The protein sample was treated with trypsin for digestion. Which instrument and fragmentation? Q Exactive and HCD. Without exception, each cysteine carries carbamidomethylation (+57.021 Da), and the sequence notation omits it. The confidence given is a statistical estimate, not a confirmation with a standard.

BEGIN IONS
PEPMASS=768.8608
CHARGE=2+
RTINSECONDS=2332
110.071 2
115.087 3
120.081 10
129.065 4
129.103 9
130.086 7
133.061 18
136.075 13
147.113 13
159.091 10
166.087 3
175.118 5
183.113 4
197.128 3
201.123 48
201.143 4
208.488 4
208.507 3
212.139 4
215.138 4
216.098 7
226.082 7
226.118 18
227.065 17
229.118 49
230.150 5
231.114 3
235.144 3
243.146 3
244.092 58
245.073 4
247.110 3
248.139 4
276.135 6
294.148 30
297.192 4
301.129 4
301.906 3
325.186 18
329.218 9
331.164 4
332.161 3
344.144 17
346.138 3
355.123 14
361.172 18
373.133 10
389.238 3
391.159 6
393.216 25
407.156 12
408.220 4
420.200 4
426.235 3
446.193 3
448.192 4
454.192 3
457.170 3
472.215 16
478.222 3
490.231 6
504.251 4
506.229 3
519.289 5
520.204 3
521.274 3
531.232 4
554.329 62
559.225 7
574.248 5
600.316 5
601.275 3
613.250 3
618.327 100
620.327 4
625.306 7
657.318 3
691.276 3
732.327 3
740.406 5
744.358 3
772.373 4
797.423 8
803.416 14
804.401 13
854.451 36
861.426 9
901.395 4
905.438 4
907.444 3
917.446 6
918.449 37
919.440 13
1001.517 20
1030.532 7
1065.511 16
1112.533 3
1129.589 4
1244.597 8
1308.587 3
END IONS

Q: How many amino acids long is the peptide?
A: It has 13 residues.

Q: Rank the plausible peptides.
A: VEDQFGGWPQVM[Oxidation]K
Estimated probability: 0.99
Lower-ranked matches: none in contention

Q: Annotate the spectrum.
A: y5 (618.327) | y5-64 (554.329) | b2 (229.118) | a2 (201.123) | y8 (918.449) | y8-64 (854.451) | y2 (294.148) | y3 (393.216) | y9-64 (1001.517) | PQV internal (325.186) | b3 (344.144) | y9 (1065.511) | EDQ-18 internal (355.123) | y1 (147.113) | y6 (804.401) | imm F (120.081) | EDQ internal (373.133) | imm W (159.091) | y1-18 (129.103) | y7 (861.426) | y3-64 (329.218) | y11-64 (1244.597) | y1-17 (130.086) | DQF internal (391.159) | y2-18 (276.135) | y2-64 (230.150) | y6-64 (740.406) | y4-17 (504.251) | GGW internal (301.129) | y4 (521.274) | b4-18 (454.192) | EDQF internal (520.204)

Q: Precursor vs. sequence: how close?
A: With a calculated m/z of 768.8612, the error comes to -0.5 ppm.